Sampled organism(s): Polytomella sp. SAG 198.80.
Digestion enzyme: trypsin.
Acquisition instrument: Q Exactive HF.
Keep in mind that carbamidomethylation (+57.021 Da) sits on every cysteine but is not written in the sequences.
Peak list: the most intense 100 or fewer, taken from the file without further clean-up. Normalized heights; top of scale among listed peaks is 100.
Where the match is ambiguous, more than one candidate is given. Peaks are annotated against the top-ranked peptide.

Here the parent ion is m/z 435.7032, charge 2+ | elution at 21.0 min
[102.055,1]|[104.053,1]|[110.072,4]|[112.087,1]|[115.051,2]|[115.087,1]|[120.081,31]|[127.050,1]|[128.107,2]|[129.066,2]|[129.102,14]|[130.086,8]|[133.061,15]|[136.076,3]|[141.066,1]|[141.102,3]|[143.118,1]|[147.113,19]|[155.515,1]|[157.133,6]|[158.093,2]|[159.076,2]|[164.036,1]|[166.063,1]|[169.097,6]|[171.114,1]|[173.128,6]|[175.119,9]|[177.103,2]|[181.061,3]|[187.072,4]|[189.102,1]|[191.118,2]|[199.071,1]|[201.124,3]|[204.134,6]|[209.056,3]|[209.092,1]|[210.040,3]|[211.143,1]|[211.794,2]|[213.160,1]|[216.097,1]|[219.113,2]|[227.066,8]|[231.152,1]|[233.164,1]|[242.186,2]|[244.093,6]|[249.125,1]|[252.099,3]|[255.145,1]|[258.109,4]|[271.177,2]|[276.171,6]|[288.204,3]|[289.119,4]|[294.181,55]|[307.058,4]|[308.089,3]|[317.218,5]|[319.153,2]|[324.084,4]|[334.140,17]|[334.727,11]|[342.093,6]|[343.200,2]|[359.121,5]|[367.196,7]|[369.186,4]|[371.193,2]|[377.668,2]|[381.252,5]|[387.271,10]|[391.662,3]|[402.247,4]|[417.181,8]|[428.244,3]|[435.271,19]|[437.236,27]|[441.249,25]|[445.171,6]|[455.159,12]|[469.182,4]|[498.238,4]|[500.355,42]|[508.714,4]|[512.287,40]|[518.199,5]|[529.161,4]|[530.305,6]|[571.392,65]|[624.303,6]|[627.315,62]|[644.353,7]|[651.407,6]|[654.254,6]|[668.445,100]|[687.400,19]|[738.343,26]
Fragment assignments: 147.11 y1 +K, 294.18 y2 +F, 441.25 y3 +F, 512.29 y4 +A, 627.32 y5 +D, 244.09 b2 +DQ, 359.12 b3 +D, 129.10 y1-H2O, 130.09 y1-NH3, 276.17 y2-H2O, 738.34 y6-NH3, 369.19 y6-H2O 2+, 227.07 b2-NH3, 342.09 b3-NH3, 216.10 a2, 334.14 int. DAF, 120.08 imm. F
Assignment: DQDAFFK
Posterior probability: 99%
Mods: none; Chemical formula: C40H55N9O13; Error: -0.1 ppm; Intensity explained: 38%; Cleavages seen: 5 of 6; Precursor neutral mass: 869.392 Da
Looks chimeric with: VTPAIVIR (2+, m/z 434.78): 175.12 y1, 201.12 b2, 288.20 y2, 387.27 y3, 500.36 y4, 571.39 y5, 668.45 y6